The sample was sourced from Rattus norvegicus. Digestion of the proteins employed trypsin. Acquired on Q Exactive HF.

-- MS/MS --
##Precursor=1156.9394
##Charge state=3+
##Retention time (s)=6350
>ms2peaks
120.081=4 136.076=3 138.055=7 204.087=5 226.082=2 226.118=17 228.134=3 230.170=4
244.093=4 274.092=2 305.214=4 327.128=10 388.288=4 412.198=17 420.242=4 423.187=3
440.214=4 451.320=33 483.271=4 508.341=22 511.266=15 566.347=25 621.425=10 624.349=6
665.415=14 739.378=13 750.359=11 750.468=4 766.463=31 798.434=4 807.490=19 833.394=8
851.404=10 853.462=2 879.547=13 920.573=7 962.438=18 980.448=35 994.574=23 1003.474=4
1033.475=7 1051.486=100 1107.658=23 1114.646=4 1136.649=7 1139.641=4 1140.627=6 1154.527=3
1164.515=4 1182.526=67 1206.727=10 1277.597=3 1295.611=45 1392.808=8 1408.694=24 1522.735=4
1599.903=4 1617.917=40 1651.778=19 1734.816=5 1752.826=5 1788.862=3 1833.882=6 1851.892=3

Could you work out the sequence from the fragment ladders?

Given a precursor m/z of 1156.9394 and a charge of 3+, the neutral mass equals 3467.796 Da.

Starting from water plus a proton (19.018), the y series reads from the C-terminus:
y1 451.320: +432.302 = K(+304.21)
y2 566.347: +115.027 = D
y3 665.415: +99.068 = V
y4 766.463: +101.048 = T
y5 879.547: +113.084 = L/I
y6 994.574: +115.027 = D
y7 1107.658: +113.084 = L/I
y8 1206.727: +99.069 = V
y9 1392.808: +186.081 = W
y11 1617.917: +225.109 = possibly P + Q (order not shown)
From the final y ion to the whole peptide (MH+): 1850.89 = a gap (residues unknown)

b series, read from the N-terminus, beginning at a proton (1.007):
b1 420.242: +419.235 = D with the terminal +304.21
b? 750.359: +330.117 = a gap (residues unknown)
b? 851.404: +101.045 = T
b? 980.448: +129.044 = E
b? 1051.486: +71.038 = A
b? 1182.526: +131.040 = M
b? 1295.611: +113.085 = L/I
b? 1408.694: +113.083 = L/I
b? 1522.735: +114.041 = N
b? 1651.778: +129.043 = E
b? 1752.826: +101.048 = T
b? 1851.892: +99.066 = V

These singly charged ions give only part of the sequence: (+304.21)-D{330.117}TEAMLLNETV{225.109}WVLDLTVDK(+304.21). Read L as L or I.

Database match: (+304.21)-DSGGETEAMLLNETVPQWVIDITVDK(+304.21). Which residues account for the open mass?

SGGE accounts for the 330.117 gap (calc. 330.118).
PQ accounts for the 225.109 gap (calc. 225.111).
Its calculated mass is 3467.799 Da, and the precursor gives 3467.796.

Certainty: 99%
Fragment assignments:
451.32 → y1
566.35 → y2
665.42 → y3
766.46 → y4
879.55 → y5
994.57 → y6
1107.66 → y7
1206.73 → y8
1392.81 → y9
1617.92 → y11
420.24 → b1
750.36 → b5
851.40 → b6
980.45 → b7
1051.49 → b8
1182.53 → b9
1295.61 → b10
1408.69 → b11
1522.74 → b12
1651.78 → b13
1752.83 → b14
1851.89 → b15
1599.90 → y11-H2O
833.39 → b6-H2O
962.44 → b7-H2O
1033.48 → b8-H2O
1164.52 → b9-H2O
1277.60 → b10-H2O
1734.82 → b14-H2O
1833.88 → b15-H2O
1154.53 → a9
226.08 → NE-H2O internal
226.12 → PQ internal
228.13 → LN internal
244.09 → NE internal
412.20 → PQW internal
511.27 → VPQW internal
624.35 → PQWVI internal
739.38 → PQWVID internal
305.21 → intact tag